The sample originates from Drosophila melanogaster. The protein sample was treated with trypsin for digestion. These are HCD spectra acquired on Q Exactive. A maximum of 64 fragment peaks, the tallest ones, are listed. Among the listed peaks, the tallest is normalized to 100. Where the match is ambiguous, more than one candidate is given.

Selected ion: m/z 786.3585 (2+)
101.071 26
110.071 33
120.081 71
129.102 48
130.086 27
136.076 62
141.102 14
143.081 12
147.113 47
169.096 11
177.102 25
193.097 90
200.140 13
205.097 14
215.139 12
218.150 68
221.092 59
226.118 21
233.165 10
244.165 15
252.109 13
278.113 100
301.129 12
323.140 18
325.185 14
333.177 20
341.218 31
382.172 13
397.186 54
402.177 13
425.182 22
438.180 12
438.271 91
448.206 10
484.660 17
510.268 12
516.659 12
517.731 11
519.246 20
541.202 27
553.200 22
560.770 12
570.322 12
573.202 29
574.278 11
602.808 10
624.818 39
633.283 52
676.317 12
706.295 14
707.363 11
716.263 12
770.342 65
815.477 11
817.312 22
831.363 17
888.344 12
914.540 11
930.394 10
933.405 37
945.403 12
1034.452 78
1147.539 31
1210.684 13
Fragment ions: [(147.113, "y1"), (218.150, "y2"), (333.177, "y3"), (448.206, "y4"), (519.246, "y5"), (633.283, "y6"), (770.342, "y7"), (933.405, "y8"), (1034.452, "y9"), (517.731, "y9^2"), (1147.539, "y10"), (574.278, "y10^2"), (676.317, "y12^2"), (221.092, "b2"), (278.113, "b3"), (425.182, "b4"), (129.102, "y1-H2O"), (130.086, "y1-NH3"), (200.140, "y2-H2O"), (193.097, "a2"), (397.186, "a4"), (177.102, "int GF-CO"), (205.097, "int GF"), (215.139, "int IT"), (252.109, "int HN"), (301.129, "int YH"), (402.177, "int TYH"), (110.071, "immonium H"), (120.081, "immonium F"), (136.076, "immonium Y")]
Candidate peptides:
1. GYGFITYHNADDAK, 99%
Formula: C71H98N18O23 | Calculated monoisotopic mass: 1570.7052 Da | Error: -1.8 ppm | Protein's organism: Drosophila melanogaster